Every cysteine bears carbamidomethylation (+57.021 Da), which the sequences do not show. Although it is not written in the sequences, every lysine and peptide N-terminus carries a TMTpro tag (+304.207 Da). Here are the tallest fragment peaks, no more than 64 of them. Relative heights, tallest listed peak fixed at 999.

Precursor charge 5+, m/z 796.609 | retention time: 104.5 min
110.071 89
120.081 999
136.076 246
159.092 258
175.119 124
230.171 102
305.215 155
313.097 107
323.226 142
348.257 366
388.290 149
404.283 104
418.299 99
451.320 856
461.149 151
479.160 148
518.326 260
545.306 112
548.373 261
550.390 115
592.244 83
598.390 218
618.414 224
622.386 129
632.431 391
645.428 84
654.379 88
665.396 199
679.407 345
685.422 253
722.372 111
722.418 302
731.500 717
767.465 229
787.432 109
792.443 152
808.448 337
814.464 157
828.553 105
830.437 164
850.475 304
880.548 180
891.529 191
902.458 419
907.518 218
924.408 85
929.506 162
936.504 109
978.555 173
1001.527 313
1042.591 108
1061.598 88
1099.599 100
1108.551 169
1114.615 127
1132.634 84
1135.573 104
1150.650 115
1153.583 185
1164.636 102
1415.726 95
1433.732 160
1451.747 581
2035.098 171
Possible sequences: {"VNFGQSTDLNAFVGAVSMTAADSNLWAVEGGNK": 0.90}
Modifications: only the fixed ones; Monoisotopic mass: 3978.0079 Da; Explained intensity: 42%; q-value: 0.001; Source protein: Prenylcysteine oxidase 1 (Pcyox1, Q99ML5)
Fragment ions:
110.071 89 none
120.081 999 Imm-F
136.076 246 none
159.092 258 Imm-W
175.119 124 none
230.171 102 none
305.215 155 intact tag
313.097 107 none
323.226 142 none
348.257 366 none
388.290 149 none
404.283 104 b1
418.299 99 none
451.320 856 y1
461.149 151 none
479.160 148 none
518.326 260 b2
545.306 112 none
548.373 261 none
550.390 115 none
592.244 83 none
598.390 218 none
618.414 224 none
622.386 129 y3
632.431 391 none
645.428 84 none
654.379 88 none
665.396 199 b3
679.407 345 y4
685.422 253 none
722.372 111 none
722.418 302 b4
731.500 717 none
767.465 229 none
787.432 109 none
792.443 152 none
808.448 337 y5
814.464 157 none
828.553 105 none
830.437 164 none
850.475 304 b5
880.548 180 none
891.529 191 none
902.458 419 none
907.518 218 y6
924.408 85 none
929.506 162 none
936.504 109 none
978.555 173 y7
1001.527 313 none
1042.591 108 none
1061.598 88 none
1099.599 100 none
1108.551 169 none
1114.615 127 none
1132.634 84 none
1135.573 104 b8-H2O
1150.650 115 none
1153.583 185 b8
1164.636 102 y8
1415.726 95 none
1433.732 160 b11-H2O
1451.747 581 b11
2035.098 171 none

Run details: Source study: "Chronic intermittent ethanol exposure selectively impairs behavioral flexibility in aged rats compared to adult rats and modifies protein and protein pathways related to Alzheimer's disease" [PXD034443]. Sample species: Rattus norvegicus. Recorded for this sample: material: hippocampus; time: young adult (8 weeks old at start); tmt mix: ethanol gavage and water gavage rats; fraction: 10. For digestion, trypsin was used. Measurements were performed with Q Exactive HF as the instrument.